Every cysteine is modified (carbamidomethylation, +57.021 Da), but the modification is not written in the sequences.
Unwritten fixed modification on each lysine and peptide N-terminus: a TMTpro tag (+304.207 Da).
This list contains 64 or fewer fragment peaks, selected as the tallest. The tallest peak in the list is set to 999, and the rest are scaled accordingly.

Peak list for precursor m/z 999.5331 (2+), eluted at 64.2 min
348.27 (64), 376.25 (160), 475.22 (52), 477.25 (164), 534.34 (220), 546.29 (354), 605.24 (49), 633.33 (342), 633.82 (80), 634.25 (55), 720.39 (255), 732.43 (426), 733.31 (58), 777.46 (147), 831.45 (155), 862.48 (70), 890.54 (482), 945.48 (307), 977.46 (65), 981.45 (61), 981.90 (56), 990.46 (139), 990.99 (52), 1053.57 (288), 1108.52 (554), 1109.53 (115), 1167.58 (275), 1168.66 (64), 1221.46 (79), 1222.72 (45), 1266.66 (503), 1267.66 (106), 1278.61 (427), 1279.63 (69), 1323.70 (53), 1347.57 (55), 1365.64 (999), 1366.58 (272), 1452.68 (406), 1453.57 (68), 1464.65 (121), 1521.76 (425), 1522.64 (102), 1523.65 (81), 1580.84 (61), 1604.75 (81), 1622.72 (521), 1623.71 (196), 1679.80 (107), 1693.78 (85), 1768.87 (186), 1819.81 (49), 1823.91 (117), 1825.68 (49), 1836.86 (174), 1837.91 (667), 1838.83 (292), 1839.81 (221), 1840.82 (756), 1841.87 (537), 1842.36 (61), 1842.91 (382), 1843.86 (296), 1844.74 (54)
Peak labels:
a1 348.27
b1 376.25
y5 475.22
b2 477.25
b3 534.34
y6 546.29
a4 605.24
b4 633.33
b5 720.39
y8 732.43
y8+i 733.31
b6 777.46
y9 831.45
a7 862.48
b7 890.54
y10 945.48
precursor-18(2+) 990.46
b8 1053.57
y11 1108.52
y11+i 1109.53
b9 1167.58
b9+i 1168.66
y12 1221.46
b10 1266.66
b10+i 1267.66
y13 1278.61
y13+i 1279.63
b11 1323.70
y14-18 1347.57
y14 1365.64
y14+i 1366.58
b12 1452.68
b12+i 1453.57
y15 1464.65
y16 1521.76
y16+i 1522.64
b14 1580.84
y17-18 1604.75
y17 1622.72
y17+i 1623.71
b15 1679.80
b17 1823.91
Ranking: {"ATGVSGIYNVGEAGVGSR": 0.99}
Mods: only the fixed ones
Monoisotopic mass: 1997.0503 Da
Error: +0.7 ppm
Explained intensity: 69%
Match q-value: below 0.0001
Protein match: Choice-of-anchor A family protein (KY5_0764, A0A291Q2F1)
Position in protein: 117-134
Measured neutral mass: 1997.052 Da

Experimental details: The sample was taken from Streptomyces formicae. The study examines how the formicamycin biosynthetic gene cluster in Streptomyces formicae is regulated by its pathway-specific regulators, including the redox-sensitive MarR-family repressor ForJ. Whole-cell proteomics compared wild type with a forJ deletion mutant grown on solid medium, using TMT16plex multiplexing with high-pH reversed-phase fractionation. Sample conditions: material: whole-cell biomass; medium: SFM agar; time: 5 days growth. The digesting enzyme was trypsin. Mass spectrometer: Orbitrap Eclipse. Fragmentation method: CID. Low-resolution MS/MS; allow 0.5 m/z on fragment masses.